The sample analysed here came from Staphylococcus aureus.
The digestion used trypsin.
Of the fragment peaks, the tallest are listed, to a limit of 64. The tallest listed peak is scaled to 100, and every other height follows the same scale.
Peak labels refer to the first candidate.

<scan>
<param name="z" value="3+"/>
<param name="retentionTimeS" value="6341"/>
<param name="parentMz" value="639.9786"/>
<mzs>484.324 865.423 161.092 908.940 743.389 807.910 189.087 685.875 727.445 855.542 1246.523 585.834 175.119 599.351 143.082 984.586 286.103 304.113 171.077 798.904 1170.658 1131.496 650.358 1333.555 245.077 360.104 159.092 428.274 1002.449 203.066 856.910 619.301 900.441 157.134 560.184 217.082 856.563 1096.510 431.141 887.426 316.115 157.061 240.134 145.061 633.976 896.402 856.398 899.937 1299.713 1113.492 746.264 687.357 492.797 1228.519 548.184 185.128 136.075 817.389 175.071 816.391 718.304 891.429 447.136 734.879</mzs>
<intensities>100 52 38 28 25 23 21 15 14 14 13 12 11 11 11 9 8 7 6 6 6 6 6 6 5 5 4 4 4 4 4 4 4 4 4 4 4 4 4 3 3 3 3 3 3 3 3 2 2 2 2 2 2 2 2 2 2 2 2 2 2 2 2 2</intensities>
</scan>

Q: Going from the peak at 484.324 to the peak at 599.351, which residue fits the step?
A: The gap is 115.027, which matches aspartate (D), residue mass 115.027.

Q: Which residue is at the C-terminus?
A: Residue: arginine (R).

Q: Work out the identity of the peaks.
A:
y1	175.119
y4	484.324
y5	599.351
y6	727.445
y7	855.542
y7 2+	428.274
y8	984.586
y8 2+	492.797
y9	1170.658
y9 2+	585.834
y10	1299.713
y10 2+	650.358
y11 2+	685.875
y12 2+	743.389
y13 2+	807.910
y14 2+	865.423
y15 2+	908.940
b2	189.087
b3	304.113
b5	548.184
y12-NH3 2+	734.879
y13-H2O 2+	798.904
y14-NH3 2+	856.910
y15-H2O 2+	899.937
b2-H2O	171.077
b3-H2O	286.103
a2	161.092
parent-H2O 3+	633.976
int SD-CO	175.071
int SD	203.066
int DE-CO	217.082
int DE	245.077
int EDA	316.115
int DED	360.104
int DEDA	431.141
int SDED	447.136
imm(W)	159.092
y15-H2O 2+ M+1	900.441

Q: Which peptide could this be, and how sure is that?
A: TSDEDAEWEKKDPLVR [0.99]